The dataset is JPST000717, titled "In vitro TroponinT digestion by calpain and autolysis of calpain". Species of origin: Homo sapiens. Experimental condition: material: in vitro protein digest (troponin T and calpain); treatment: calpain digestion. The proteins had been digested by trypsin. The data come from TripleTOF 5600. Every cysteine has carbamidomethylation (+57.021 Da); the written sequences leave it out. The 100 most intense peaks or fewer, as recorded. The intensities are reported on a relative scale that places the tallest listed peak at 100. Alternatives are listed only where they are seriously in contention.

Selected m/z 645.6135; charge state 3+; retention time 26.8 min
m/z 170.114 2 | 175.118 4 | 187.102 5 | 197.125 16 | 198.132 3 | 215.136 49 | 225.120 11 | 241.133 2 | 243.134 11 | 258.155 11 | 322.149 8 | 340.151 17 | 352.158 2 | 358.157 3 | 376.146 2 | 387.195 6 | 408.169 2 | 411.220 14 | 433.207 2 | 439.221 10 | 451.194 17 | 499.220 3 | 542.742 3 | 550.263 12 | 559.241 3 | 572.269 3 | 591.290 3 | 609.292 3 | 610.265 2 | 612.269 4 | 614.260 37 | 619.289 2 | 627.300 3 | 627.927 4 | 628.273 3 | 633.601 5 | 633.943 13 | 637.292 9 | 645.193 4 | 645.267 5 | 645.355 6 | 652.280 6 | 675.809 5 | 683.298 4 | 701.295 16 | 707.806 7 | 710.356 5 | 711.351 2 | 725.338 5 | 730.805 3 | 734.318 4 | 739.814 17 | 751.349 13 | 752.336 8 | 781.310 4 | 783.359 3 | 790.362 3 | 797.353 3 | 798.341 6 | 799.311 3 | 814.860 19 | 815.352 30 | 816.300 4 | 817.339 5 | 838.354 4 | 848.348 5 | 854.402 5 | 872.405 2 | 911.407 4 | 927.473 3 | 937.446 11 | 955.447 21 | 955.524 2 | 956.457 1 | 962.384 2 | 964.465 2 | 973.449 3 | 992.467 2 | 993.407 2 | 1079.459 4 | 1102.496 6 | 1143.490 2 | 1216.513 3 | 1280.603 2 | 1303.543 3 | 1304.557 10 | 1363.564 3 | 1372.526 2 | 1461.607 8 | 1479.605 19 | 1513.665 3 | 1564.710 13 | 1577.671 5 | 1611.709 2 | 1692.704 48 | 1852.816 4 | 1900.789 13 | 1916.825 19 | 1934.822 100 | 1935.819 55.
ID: EIDVDRSGTM[+15.9949]NSYEM[+15.9949]R
Match probability: 99%
Close rivals: nothing close
Formula: C76H123N23O32S2
Calculated mass: 1933.8146 Da
Precursor error: +2.1 ppm
Explained intensity: 61%
Protein: Calpain-2 catalytic subunit (CAPN2, P17655)
Taxon: Homo sapiens
Observed mass: 1933.819 Da
Annotation:
  175.12 y1
  215.14 a2
  225.12 b2-H2O
  243.13 b2
  258.16 y2-CH4SO
  322.15 y2
  340.15 b3-H2O
  358.16 b3
  387.20 y3-CH4SO
  408.17 y6^2
  439.22 b4-H2O
  451.19 y3
  550.26 y4-CH4SO
  614.26 y4
  637.29 y5-CH4SO
  652.28 b12-H2O^2
  701.30 y5
  707.81 y12-CH4SO^2
  710.36 b6-H2O
  730.81 y12-H2O^2
  734.32 b13-NH3^2
  739.81 y12^2
  798.34 b14-H2O^2
  838.35 y14-NH3^2
  854.40 b8-H2O
  872.41 b8
  955.45 b9-H2O
  956.46 b9-H2O+i
  962.38 y7
  973.45 b9
  1102.50 b10-H2O
  1216.51 b11-H2O
  1303.54 b12-H2O
  1304.56 b12-NH3
  1363.56 y11
  1513.67 y13-CH4SO
  1577.67 y13
  1692.70 y14
  1934.82 p
  1935.82 p+i